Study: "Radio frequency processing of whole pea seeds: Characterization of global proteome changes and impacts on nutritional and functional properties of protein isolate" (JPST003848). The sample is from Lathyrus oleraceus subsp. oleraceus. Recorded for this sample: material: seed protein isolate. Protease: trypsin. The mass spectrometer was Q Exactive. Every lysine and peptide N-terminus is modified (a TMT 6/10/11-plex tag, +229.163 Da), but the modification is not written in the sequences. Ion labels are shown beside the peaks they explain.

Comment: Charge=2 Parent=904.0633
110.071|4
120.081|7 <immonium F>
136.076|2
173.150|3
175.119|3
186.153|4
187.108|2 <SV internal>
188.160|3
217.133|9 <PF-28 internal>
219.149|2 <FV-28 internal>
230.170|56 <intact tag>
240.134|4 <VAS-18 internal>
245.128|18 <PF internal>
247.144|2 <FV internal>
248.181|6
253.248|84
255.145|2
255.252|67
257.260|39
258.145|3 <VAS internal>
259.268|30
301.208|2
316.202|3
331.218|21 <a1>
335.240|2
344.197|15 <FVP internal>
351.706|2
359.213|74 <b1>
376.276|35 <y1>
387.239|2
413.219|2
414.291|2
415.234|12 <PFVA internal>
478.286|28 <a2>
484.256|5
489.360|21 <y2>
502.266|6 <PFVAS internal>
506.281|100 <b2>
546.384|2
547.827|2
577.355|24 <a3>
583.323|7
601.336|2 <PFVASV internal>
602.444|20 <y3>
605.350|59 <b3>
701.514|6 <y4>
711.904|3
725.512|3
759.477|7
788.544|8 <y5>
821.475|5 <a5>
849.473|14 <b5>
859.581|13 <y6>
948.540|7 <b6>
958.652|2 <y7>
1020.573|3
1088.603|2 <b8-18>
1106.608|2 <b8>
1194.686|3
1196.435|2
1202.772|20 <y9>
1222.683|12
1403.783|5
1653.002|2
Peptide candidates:
1. EFVPFVASVLIK | firm, 99%
Mods: only the fixed ones
Elemental formula: C83[13C]8H145N15[15N]2O20
Theoretical neutral mass: 1806.1061 Da
Cleavages seen: 10 of 11
Order not fixed by the main ion series: P4-F5